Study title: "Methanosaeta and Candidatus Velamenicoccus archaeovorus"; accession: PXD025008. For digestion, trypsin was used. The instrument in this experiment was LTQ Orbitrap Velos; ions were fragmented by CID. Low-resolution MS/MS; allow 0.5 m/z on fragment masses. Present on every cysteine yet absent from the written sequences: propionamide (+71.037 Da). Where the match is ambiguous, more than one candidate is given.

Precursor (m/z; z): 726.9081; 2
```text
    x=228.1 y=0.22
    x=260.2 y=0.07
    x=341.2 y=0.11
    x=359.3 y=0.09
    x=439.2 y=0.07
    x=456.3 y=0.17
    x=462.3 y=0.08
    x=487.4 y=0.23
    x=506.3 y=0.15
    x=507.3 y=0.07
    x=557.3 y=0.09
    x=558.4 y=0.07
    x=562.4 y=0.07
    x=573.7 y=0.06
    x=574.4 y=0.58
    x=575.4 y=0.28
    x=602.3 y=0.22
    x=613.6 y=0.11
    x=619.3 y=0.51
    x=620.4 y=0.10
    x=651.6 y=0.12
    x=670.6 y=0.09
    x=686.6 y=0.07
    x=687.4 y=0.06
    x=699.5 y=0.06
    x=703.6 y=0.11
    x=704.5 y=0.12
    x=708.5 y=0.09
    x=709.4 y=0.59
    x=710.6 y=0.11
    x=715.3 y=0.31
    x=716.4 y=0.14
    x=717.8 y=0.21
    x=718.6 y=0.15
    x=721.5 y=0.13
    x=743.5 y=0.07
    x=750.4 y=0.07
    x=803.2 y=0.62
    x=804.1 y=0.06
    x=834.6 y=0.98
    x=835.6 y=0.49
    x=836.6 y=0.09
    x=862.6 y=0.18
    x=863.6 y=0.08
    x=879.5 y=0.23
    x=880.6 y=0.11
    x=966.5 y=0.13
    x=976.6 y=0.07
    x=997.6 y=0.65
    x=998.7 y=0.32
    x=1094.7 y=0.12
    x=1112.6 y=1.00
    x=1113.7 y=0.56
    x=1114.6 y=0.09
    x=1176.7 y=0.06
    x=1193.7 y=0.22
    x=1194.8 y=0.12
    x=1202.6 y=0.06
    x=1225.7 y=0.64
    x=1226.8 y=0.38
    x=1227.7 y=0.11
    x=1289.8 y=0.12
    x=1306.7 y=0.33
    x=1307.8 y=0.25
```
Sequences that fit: {"LNIDYIFSQVLK": 0.99}
Modifications: none; Matched intensity: 71%; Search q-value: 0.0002; Residues whose order the peaks leave open: none
Fragment matches:
| m/z | ion |
|---|---|
| 228.1 | b2 |
| 260.2 | y2 |
| 359.3 | y3 |
| 439.2 | b4-NH3 |
| 456.3 | b4 |
| 487.4 | y4 |
| 574.4 | y5 |
| 575.4 | y5 isotope |
| 602.3 | b5-NH3 |
| 613.6 | y10(2+) |
| 619.3 | b5 |
| 620.4 | b5 isotope |
| 670.6 | y11(2+) |
| 704.5 | y6-NH3 or a6 |
| 717.8 | parent-H2O(2+) |
| 721.5 | y6 |
| 834.6 | y7 |
| 835.6 | y7 isotope |
| 879.5 | b7 |
| 880.6 | b7 isotope |
| 966.5 | b8 |
| 997.6 | y8 |
| 998.7 | y8 isotope |
| 1094.7 | b9 or y9-H2O |
| 1112.6 | y9 |
| 1113.7 | y9 isotope |
| 1176.7 | b10-NH3 |
| 1193.7 | b10 |
| 1194.8 | b10 isotope |
| 1225.7 | y10 |
| 1226.8 | y10 isotope |
| 1289.8 | b11-NH3 |
| 1306.7 | b11 |
| 1307.8 | b11 isotope |